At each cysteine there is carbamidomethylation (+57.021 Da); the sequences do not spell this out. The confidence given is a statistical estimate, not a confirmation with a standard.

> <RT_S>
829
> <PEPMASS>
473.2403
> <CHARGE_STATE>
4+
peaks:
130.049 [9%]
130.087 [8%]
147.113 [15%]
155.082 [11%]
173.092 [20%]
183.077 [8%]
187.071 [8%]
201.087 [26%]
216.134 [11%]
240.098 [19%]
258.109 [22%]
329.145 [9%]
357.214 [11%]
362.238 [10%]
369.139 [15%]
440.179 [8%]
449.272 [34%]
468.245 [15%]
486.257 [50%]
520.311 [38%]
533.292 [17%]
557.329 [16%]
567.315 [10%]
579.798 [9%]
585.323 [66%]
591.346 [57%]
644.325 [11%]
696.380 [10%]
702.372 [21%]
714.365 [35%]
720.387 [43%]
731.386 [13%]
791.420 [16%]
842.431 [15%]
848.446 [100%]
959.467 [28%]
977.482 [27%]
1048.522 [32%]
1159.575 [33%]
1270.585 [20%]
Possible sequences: {"KLDEVEQAEGAEAASSKK": "99%"}
Calculated mass: 1888.9378 Da | Precursor error: -3.0 ppm | Matched intensity: 88% | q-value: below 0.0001 | Protein match: Histone acetyltransferase type B catalytic subunit (SMACR_08892, A0A8S9A613) | Organism: Sordaria macrospora | Neutral mass: 1888.932 Da | Order taken from the database: K1-D3, S16-K17
Marked peaks: 130.087 (y1-NH3); 147.113 (y1); 173.092 (internal AE-CO); 183.077 (internal AE-H2O); 187.071 (internal EG); 201.087 (internal AE); 216.134 (y4-H2O^2+); 240.098 (internal EQ-H2O); 258.109 (internal EQ); 329.145 (internal EQA); 357.214 (b3); 362.238 (y3); 449.272 (y4); 468.245 (b4-H2O); 486.257 (b4); 520.311 (y5); 557.329 (a5); 567.315 (b5-H2O); 579.798 (y12-H2O^2+); 585.323 (b5); 591.346 (y6); 702.372 (y7-H2O); 714.365 (b6); 720.387 (y7); 791.420 (y8); 842.431 (b7); 848.446 (y9); 959.467 (y10-H2O); 977.482 (y10); 1048.522 (y11); 1159.575 (y12-NH3)

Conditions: This sample is of Sordaria macrospora origin. Recorded for this sample: strain: R19027 (wild type); genotype: wild type; genome: PRJNA391581; material: mycelium; time: 7 days; medium: BMM liquid medium; method: trypsin digestion, pH 8. The peptides come from proteins digested with trypsin.